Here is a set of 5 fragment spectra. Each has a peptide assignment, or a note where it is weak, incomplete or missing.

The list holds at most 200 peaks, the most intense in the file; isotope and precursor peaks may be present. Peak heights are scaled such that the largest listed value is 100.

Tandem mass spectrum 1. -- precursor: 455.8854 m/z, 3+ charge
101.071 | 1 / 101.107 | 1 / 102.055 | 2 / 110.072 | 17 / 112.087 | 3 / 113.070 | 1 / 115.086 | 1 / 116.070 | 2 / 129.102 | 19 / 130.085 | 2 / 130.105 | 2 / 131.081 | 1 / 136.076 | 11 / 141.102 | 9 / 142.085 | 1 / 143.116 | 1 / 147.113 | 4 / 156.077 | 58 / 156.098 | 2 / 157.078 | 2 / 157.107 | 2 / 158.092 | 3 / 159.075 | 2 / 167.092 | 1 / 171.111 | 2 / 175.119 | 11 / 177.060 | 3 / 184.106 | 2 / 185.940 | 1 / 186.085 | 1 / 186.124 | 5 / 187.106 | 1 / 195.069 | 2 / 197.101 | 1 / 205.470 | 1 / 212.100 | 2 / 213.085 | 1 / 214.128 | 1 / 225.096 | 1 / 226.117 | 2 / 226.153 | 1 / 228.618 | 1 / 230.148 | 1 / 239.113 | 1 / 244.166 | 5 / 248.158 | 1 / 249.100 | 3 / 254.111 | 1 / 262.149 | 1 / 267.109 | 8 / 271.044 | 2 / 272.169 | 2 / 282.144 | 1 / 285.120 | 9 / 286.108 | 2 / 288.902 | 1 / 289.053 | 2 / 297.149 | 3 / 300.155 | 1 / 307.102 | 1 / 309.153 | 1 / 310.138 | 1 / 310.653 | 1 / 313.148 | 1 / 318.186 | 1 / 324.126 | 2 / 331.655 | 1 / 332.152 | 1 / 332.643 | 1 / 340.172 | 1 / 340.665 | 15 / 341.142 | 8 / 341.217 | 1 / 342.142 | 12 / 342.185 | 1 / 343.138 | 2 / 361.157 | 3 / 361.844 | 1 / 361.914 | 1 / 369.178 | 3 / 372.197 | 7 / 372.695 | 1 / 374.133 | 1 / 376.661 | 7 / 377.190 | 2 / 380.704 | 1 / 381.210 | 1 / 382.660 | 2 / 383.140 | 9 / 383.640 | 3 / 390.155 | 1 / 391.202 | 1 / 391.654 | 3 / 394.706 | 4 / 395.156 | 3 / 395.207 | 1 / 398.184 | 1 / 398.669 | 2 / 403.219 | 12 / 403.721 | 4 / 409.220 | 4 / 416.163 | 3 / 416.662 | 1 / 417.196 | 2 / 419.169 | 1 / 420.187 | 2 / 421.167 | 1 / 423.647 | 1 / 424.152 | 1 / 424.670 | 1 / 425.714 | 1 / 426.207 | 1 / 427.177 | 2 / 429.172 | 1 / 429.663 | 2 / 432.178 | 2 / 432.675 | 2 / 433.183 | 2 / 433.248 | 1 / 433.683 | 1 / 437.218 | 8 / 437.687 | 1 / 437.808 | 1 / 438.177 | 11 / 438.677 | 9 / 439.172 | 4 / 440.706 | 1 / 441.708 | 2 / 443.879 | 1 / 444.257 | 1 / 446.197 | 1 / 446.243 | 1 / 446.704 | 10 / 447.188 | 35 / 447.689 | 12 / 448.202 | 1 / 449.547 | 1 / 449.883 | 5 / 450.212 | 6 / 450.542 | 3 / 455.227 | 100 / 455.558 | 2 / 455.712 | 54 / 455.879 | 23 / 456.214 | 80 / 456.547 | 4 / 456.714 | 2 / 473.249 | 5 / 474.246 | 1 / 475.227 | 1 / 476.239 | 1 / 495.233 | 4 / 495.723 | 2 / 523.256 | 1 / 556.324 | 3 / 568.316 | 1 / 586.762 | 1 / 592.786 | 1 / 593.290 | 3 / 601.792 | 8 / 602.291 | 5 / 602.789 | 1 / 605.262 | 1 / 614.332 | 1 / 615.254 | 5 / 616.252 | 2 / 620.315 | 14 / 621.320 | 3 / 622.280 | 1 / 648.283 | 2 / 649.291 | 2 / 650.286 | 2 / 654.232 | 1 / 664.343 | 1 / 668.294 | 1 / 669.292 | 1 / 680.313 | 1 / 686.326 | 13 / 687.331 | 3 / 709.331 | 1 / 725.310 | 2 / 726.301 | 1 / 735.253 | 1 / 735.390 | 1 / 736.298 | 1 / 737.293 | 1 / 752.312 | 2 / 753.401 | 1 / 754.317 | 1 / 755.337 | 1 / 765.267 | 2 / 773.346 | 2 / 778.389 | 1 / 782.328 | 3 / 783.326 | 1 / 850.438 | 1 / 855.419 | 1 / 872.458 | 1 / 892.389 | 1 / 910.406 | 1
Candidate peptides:
1. YGRPPDSHH[Carbamidomethyl]SR - 35%
2. YGRPPDSH[Carbamidomethyl]HSR - 35%
Measured neutral mass: 1364.634 Da
What each peak is for the first candidate: 110.072 [Imm-H], 112.087 [Imm-R-NH3], 136.076 [Imm-Y], 157.107 [y1-H2O], 158.092 [y1-NH3], 175.119 [y1], 228.618 [y3++], 262.149 [y2], 297.149 [y4++], 310.138 [int. PPD], 331.655 [y5-H2O++], 332.152 [y5-NH3++], 340.665 [y5++], 377.190 [b3], 446.704 [y7++], 449.883 [precursor-H2O+++], 450.212 [precursor-NH3+++], 450.542 [precursor-NH3+++ isotope], 474.246 [b4], 495.233 [y8++], 592.786 [y10-H2O++], 593.290 [y4], 601.792 [y10++], 602.291 [y10++ isotope], 602.789 [y10++ 2nd isotope], 669.292 [b6-NH3], 686.326 [b6], 687.331 [b6 isotope], 910.406 [b8]

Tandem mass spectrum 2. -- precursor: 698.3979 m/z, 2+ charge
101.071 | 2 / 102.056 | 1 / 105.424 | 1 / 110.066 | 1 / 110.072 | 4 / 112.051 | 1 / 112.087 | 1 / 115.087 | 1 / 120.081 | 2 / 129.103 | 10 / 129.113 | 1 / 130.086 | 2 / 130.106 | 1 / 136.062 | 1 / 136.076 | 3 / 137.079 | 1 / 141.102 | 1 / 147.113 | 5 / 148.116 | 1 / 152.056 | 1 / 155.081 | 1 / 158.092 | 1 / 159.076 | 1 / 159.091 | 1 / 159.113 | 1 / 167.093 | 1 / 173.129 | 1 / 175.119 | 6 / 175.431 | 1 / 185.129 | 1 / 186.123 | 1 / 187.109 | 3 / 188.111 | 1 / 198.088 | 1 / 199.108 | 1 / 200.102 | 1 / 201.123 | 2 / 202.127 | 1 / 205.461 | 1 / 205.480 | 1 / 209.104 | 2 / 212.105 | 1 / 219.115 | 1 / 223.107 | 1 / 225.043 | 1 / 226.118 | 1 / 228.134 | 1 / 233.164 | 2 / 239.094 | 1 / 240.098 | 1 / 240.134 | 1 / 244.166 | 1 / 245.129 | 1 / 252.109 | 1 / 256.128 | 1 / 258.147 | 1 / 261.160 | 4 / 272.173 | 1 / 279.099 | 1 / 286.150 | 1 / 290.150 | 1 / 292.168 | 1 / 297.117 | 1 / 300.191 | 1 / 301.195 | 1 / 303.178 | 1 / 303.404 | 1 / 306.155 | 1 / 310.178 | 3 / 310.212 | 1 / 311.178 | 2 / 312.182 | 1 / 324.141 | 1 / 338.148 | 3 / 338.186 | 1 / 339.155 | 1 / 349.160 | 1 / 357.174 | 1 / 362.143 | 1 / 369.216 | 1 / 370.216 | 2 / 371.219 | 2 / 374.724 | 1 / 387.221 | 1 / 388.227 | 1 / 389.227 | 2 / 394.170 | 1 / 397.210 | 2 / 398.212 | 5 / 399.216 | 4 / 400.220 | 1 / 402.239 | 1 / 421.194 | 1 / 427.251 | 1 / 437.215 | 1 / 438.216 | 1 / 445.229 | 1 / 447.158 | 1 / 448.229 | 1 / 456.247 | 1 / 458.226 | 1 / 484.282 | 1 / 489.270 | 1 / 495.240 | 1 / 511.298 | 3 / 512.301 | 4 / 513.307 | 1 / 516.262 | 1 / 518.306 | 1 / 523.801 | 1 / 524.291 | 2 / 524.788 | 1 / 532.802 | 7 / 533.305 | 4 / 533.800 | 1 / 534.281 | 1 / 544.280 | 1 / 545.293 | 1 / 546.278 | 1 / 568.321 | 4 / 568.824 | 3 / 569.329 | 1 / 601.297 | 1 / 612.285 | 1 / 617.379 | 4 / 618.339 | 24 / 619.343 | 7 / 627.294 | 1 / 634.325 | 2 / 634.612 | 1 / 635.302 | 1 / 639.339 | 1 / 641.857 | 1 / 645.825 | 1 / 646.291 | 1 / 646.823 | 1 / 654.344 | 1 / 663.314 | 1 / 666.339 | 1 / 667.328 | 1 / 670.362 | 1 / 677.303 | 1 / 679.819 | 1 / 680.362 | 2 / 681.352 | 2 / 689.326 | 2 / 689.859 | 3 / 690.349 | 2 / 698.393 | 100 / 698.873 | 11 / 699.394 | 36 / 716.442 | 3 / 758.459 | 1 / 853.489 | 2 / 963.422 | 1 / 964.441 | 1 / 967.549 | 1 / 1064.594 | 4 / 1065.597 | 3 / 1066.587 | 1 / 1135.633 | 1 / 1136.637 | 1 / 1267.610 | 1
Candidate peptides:
1. IFAPNHVVAK[Carbamidomethyl]SR - 70%
Measured neutral mass: 1394.781 Da
What each peak is: 110.072 [Imm-H], 112.087 [Imm-R-NH3], 120.081 [Imm-F], 129.113 [Imm-R], 158.092 [y1-NH3], 175.119 [y1], 233.164 [a2], 245.129 [y2-NH3], 261.160 [b2], 349.160 [int. PNH], 427.251 [y7++], 448.229 [int. PNHV], 484.282 [y8++], 518.306 [y4], 523.801 [y9-H2O++], 524.291 [y9-NH3++], 532.802 [y9++], 533.305 [y9++ isotope], 568.321 [y10++], 568.824 [y10++ isotope], 569.329 [y10++ 2nd isotope], 617.379 [y5], 618.339 [int. PNHVVA], 619.343 [int. PNHVVA isotope], 641.857 [y11++], 680.362 [b6], 698.393 [precursor++], 716.442 [y6], 853.489 [y7], 967.549 [y8], 1064.594 [y9], 1065.597 [y9 isotope], 1135.633 [y10], 1136.637 [y10 isotope]

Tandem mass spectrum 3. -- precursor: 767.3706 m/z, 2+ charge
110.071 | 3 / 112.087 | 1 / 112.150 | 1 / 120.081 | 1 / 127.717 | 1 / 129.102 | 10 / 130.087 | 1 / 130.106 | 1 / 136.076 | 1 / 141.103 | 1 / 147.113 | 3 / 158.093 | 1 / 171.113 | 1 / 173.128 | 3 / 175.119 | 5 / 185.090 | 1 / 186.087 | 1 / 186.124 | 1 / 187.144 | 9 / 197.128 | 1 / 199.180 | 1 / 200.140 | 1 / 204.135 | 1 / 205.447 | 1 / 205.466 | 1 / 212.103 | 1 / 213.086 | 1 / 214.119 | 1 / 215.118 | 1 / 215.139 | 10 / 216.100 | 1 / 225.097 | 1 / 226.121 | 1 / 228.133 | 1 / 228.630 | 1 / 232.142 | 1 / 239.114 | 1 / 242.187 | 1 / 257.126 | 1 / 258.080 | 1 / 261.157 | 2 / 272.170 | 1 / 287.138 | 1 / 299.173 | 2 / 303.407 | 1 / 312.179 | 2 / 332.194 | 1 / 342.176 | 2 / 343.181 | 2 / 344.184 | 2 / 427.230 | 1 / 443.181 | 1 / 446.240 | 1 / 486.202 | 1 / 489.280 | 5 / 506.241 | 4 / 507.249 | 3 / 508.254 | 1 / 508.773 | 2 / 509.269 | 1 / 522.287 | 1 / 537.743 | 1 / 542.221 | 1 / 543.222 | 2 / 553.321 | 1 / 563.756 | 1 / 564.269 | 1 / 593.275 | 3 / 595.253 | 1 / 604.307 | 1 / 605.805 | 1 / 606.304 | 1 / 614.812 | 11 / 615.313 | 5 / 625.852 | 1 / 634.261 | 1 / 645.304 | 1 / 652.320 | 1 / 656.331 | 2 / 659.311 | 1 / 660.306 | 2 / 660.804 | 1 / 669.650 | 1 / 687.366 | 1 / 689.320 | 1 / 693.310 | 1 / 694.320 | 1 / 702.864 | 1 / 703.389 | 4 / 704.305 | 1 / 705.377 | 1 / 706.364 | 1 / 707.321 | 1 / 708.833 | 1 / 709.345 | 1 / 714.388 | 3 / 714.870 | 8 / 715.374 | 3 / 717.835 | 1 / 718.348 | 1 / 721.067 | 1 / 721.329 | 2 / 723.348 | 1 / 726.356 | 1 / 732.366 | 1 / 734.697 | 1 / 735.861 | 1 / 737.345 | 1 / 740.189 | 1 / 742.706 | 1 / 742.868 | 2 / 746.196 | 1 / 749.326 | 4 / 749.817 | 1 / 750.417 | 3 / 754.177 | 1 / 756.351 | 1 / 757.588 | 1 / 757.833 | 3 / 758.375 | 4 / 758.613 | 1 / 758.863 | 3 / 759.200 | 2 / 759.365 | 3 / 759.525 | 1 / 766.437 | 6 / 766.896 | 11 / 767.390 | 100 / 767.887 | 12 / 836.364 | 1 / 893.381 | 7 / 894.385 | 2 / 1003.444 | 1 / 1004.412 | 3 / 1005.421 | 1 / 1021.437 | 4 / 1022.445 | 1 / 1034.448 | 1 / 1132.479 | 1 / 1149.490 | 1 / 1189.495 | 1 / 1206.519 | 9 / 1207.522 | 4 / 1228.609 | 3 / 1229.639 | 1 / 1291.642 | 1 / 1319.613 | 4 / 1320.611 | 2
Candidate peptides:
1. TIIGQQGDQSC[Propionamide]ANK - 90%
Calculated monoisotopic mass: 1532.7253 Da
Matched intensity: 27%
Measured neutral mass: 1532.727 Da
What each peak is: 129.102 [y1-H2O], 130.087 [y1-NH3], 130.106 [y1-H2O isotope], 147.113 [y1], 187.144 [a2], 197.128 [b2-H2O], 215.139 [b2], 261.157 [y2], 299.173 [int. IGQ], 332.194 [y3], 427.230 [int. IGQQ], 506.241 [y4], 593.275 [y5], 595.253 [y11-NH3++], 660.306 [y12++], 660.804 [y12++ isotope], 704.305 [y6-NH3], 721.329 [y6], 758.375 [precursor-H2O++], 758.863 [precursor-NH3++], 759.365 [precursor-NH3++ isotope], 836.364 [y7], 893.381 [y8], 894.385 [y8 isotope], 1004.412 [y9-NH3], 1005.421 [y9-NH3 isotope], 1021.437 [y9], 1022.445 [y9 isotope], 1132.479 [y10-NH3], 1149.490 [y10], 1189.495 [y11-NH3], 1206.519 [y11], 1207.522 [y11 isotope], 1319.613 [y12], 1320.611 [y12 isotope]

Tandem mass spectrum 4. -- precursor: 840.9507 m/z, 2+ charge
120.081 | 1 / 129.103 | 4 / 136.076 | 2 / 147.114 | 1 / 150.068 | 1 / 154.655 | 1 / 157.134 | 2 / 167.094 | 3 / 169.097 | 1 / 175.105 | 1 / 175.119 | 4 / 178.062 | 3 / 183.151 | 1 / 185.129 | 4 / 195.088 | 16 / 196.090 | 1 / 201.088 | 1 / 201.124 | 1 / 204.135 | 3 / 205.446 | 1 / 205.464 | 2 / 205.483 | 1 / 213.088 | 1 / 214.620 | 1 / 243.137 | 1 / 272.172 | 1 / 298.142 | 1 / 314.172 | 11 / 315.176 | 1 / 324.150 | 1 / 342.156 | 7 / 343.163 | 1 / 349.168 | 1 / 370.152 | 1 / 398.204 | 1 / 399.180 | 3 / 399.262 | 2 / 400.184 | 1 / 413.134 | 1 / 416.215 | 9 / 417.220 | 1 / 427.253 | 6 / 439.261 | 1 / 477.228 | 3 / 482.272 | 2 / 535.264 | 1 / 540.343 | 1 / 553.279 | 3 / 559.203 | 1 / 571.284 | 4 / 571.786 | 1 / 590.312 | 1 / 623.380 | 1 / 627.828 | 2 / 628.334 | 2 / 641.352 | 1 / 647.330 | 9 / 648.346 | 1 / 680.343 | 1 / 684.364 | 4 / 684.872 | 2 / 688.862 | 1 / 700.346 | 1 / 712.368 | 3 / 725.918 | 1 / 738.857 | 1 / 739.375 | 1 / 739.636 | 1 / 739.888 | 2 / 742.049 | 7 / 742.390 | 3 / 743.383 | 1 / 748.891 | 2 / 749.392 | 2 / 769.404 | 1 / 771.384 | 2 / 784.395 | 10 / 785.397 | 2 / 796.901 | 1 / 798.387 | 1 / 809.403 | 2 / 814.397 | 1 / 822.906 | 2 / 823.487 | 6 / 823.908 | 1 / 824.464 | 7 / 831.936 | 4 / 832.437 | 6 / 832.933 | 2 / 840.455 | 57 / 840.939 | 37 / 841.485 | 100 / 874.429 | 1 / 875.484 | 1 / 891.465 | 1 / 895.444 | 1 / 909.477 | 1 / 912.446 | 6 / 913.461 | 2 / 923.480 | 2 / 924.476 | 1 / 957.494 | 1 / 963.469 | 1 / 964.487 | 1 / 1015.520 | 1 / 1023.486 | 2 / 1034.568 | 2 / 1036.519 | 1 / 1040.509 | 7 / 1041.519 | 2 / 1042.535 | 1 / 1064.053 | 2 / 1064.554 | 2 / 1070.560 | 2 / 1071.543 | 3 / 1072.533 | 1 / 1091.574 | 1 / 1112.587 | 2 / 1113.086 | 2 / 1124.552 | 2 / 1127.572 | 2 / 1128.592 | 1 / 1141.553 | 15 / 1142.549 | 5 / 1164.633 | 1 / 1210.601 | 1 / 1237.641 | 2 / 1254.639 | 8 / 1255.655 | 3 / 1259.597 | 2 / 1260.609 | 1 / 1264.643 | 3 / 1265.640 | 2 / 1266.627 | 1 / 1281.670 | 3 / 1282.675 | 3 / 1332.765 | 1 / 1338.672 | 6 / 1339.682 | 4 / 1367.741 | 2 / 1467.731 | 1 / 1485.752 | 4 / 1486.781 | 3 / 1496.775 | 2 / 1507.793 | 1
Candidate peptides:
1. LAELLTQQHGLQC[Propionamide]R - 90%
Calculated monoisotopic mass: 1679.8777 Da
Matched intensity: 30%
Measured neutral mass: 1679.887 Da
What each peak is: 157.134 [a2], 167.094 [int. HG-CO], 175.119 [y1], 185.129 [b2], 195.088 [int. HG], 196.090 [int. HG isotope], 201.088 [int. AE], 243.137 [int. EL], 314.172 [b3], 315.176 [b3 isotope], 349.168 [y2], 399.262 [a4], 427.253 [b4], 477.228 [y3], 540.343 [b5], 571.284 [y9++], 571.786 [y9++ isotope], 590.312 [y4], 623.380 [b6-H2O], 627.828 [y10++], 628.334 [y10++ isotope], 647.330 [y5], 684.364 [y11++], 739.888 [y12-H2O++], 748.891 [y12++], 749.392 [y12++ isotope], 784.395 [y6], 785.397 [y6 isotope], 831.936 [precursor-H2O++], 832.437 [precursor-NH3++], 832.933 [precursor-NH3++ isotope], 912.446 [y7], 1023.486 [y8-NH3], 1034.568 [b9], 1040.509 [y8], 1041.519 [y8 isotope], 1091.574 [b10], 1124.552 [y9-NH3], 1141.553 [y9], 1142.549 [y9 isotope], 1237.641 [y10-NH3], 1254.639 [y10], 1367.741 [y11], 1496.775 [y12]

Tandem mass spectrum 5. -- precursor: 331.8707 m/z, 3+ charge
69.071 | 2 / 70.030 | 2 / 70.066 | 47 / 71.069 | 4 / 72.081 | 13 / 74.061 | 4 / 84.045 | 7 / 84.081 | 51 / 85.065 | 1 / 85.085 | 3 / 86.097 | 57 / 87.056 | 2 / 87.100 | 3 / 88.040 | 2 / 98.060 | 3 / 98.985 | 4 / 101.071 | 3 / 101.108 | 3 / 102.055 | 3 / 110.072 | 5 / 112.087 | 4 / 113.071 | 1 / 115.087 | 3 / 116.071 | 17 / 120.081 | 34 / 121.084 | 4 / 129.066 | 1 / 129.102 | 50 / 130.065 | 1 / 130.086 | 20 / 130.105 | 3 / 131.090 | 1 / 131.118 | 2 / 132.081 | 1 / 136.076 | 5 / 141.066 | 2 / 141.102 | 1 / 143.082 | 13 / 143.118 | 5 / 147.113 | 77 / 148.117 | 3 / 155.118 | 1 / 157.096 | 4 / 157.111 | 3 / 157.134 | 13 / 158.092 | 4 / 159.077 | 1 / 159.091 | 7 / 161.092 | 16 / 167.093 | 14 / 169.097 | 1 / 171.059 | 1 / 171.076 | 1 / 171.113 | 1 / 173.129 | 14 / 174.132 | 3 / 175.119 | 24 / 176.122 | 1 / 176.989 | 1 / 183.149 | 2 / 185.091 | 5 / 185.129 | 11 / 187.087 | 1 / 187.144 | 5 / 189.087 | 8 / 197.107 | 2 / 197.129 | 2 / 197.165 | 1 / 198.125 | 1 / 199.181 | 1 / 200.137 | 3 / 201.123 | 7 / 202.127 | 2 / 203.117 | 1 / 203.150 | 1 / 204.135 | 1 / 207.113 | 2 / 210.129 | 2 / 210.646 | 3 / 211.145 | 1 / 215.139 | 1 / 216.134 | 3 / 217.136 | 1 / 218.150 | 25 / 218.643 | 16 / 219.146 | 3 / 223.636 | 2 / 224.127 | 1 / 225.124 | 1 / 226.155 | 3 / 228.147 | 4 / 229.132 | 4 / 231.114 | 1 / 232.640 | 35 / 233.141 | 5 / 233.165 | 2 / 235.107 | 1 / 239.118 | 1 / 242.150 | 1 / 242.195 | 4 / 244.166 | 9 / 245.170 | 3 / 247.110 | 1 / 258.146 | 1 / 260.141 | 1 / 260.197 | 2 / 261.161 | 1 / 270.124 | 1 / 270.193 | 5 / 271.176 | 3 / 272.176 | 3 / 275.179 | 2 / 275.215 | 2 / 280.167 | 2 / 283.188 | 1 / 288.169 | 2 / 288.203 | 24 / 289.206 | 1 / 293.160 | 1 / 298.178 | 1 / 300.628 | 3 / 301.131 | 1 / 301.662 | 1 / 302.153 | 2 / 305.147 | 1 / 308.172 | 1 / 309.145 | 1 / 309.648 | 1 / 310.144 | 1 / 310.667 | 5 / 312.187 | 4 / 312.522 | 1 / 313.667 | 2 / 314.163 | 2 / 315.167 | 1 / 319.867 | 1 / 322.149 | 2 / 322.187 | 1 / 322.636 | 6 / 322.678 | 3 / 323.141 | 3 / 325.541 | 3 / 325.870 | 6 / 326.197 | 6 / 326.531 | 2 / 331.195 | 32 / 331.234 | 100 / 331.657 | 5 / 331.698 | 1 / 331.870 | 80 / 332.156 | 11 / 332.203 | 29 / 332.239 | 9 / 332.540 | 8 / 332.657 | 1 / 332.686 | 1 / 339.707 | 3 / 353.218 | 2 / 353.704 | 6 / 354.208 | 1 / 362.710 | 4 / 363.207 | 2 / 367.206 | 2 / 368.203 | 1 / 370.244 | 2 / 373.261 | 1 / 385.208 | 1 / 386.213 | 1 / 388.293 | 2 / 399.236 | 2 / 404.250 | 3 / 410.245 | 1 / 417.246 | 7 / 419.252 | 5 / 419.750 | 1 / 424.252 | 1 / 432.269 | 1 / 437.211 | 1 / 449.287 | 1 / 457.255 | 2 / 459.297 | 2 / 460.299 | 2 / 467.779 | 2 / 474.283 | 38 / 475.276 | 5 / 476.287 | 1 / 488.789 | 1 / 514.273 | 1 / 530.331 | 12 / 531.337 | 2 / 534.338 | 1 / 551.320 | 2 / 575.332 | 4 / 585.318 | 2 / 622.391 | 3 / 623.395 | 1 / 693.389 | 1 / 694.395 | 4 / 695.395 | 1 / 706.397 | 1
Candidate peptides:
1. RIH[Carbamidomethyl]LELR - 90%
Calculated monoisotopic mass: 992.5879 Da
Matched intensity: 28%
Measured neutral mass: 992.590 Da
What each peak is: 84.045 [Imm-E-H2O], 86.097 [Imm-L/I], 87.100 [Imm-L/I isotope], 102.055 [Imm-E], 110.072 [Imm-H], 112.087 [Imm-R-NH3], 158.092 [y1-NH3], 175.119 [y1], 176.122 [y1 isotope], 223.636 [b3-H2O++], 224.127 [b3-NH3++], 232.640 [b3++], 233.141 [b3++ isotope], 242.195 [a2], 270.193 [b2], 271.176 [y2-NH3], 288.203 [y2], 289.206 [y2 isotope], 325.870 [precursor-H2O+++], 326.197 [precursor-NH3+++], 326.531 [precursor-NH3+++ isotope], 331.870 [precursor+++], 332.203 [precursor+++ isotope], 332.540 [precursor+++ 2nd isotope], 353.704 [b5++], 354.208 [b5++ isotope], 362.710 [y5++], 399.236 [y3-H2O], 410.245 [b6++], 417.246 [y3], 419.252 [y6++], 419.750 [y6++ isotope], 530.331 [y4], 531.337 [y4 isotope], 706.397 [b5]

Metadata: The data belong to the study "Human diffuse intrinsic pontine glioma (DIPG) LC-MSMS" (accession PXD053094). Sample organism: Homo sapiens. Experimental condition: material: anti-Flag immunoprecipitate from whole-cell lysate; extract: Flag affinity pull-down, SDS-PAGE gel bands. The protease here was trypsin. Instrument: Q Exactive HF (fragmentation by HCD).